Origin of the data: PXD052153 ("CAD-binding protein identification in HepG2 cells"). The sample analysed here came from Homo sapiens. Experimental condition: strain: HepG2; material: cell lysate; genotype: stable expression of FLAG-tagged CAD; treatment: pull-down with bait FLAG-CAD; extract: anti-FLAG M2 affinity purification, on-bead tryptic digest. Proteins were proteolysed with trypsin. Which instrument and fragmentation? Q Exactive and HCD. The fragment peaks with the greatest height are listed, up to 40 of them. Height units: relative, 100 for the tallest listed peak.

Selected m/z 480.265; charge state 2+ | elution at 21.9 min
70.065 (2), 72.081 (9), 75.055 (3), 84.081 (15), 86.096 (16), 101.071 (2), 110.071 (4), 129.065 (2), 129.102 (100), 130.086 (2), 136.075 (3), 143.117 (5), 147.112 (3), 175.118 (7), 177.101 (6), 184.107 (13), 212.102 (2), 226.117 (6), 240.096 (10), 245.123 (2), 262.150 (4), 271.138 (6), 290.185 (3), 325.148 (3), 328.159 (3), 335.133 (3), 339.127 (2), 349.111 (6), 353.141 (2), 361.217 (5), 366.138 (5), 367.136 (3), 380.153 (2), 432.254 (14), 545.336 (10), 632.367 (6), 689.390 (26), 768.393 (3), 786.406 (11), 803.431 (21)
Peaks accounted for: 175.118 y1 +R, 262.150 y2 +S, 361.217 y3 +V, 432.254 y4 +A, 545.336 y5 +L, 632.367 y6 +S, 689.390 y7 +G, 803.431 y8 +N, 271.138 b2 +[Carbamidomethyl]-VN, 328.159 b3 +G, 245.123 y2-NH3, 786.406 y8-NH3, 129.102 a1, 72.081 imm(V), 86.096 imm(L/I)
Assignment: [Carbamidomethyl]-VNGSLAVSR
P(correct): 90%
Chemical formula: C39H70N14O14; Theoretical neutral mass: 958.5196 Da; Matched intensity: 69%; Bonds covered: 8 of 8; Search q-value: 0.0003; Neutral mass: 958.515 Da; Residues the ladder does not order: none